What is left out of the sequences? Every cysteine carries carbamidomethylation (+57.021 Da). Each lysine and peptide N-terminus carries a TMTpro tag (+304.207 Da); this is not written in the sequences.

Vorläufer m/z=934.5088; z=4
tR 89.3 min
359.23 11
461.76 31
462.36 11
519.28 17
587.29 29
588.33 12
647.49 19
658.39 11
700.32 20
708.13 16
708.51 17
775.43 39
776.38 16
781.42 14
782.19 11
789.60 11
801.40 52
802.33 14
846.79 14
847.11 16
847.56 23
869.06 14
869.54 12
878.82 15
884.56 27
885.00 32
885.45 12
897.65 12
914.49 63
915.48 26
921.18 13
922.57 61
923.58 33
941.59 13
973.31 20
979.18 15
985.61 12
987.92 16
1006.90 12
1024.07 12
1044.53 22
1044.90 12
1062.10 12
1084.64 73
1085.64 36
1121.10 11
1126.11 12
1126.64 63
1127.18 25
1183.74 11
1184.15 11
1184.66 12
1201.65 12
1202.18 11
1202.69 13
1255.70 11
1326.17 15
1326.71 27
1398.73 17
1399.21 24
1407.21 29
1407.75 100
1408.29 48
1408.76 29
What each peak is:
y3: 359.23
b5²⁺: 461.76
b2: 519.28
y5: 587.29
y5+i: 588.33
b3: 647.49
y6: 700.32
b4: 775.43
b4+i: 776.38
y7: 801.40
y7+i: 802.33
y8: 914.49
y8+i: 915.48
b5: 922.57
b5+i: 923.58
b14²⁺: 1062.10
y10: 1084.64
y10+i: 1085.64
b15²⁺: 1126.11
b16²⁺: 1183.74
y19²⁺: 1201.65
b9-H2O: 1202.69
b19²⁺: 1326.71
y24²⁺: 1407.75
Suggested sequence: TLQQFPGGSIDLQKEDN[Deamidated]GIGILTLNNPSR
Probability correct: 0.65
Alternatives: TLQQFPGGSIDLQ[Deamidated]KEDNGIGILTLNNPSR - 0.10
Observed mass: 3734.006 Da

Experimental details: This sample is of Homo sapiens origin. Conditions of this sample: material: cultured cells; mixed conditions: mesothelioma patient-derived cell lines 7T, 8T, 13T and healthy primary control cells. Digestion protease: trypsin. Instrument: Orbitrap Fusion Lumos; fragmentation: CID. MS2 resolution: low (0.5 m/z tolerance).